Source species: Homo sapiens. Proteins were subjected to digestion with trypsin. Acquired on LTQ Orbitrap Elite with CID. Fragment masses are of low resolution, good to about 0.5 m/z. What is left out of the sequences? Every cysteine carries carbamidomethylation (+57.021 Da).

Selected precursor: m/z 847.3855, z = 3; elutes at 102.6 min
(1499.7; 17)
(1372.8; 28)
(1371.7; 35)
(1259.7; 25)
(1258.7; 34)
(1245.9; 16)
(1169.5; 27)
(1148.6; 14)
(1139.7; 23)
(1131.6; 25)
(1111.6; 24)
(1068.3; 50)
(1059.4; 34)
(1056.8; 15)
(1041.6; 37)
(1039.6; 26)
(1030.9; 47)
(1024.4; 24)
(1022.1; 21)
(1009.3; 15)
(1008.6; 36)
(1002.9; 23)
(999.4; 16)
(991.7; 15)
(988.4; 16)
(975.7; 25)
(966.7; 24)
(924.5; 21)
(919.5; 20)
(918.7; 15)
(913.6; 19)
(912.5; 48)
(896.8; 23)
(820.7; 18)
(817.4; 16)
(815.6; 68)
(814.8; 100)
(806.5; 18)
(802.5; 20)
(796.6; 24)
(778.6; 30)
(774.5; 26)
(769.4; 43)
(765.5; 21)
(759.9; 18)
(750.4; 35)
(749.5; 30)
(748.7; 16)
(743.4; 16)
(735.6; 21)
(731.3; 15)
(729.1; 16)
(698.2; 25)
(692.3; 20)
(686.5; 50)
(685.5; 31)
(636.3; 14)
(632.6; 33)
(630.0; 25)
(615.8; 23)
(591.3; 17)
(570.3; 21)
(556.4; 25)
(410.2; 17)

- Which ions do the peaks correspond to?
  591.3 = y5, 692.3 = y6 +T, 749.5 = y7 +G, 912.5 = y8 +Y, 1041.6 = y9 +E, 1169.5 = y10 +Q, 410.2 = b4, 570.3 = b5 +C, 769.4 = b7 +AQ, 1111.6 = b10 +LND, 556.4 = b10^2, 1258.7 = b11 +F, 630.0 = b11^2, 1371.7 = b12 +L, 686.5 = b12^2, 1499.7 = b13 +Q, 750.4 = b13^2, 814.8 = b14^2 +E, 896.8 = b15^2 +Y, 975.7 = b17^2 +GT, 1039.6 = b18^2 +Q, 1068.3 = b19^2 +G, 966.7 = b17-H2O^2, 913.6 = y8 isotope, 1259.7 = b11 isotope, 1372.8 = b12 isotope

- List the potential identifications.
  [Gln->pyro-Glu]-QRAACAQLNDFLQEYGTQGCQV (near certain)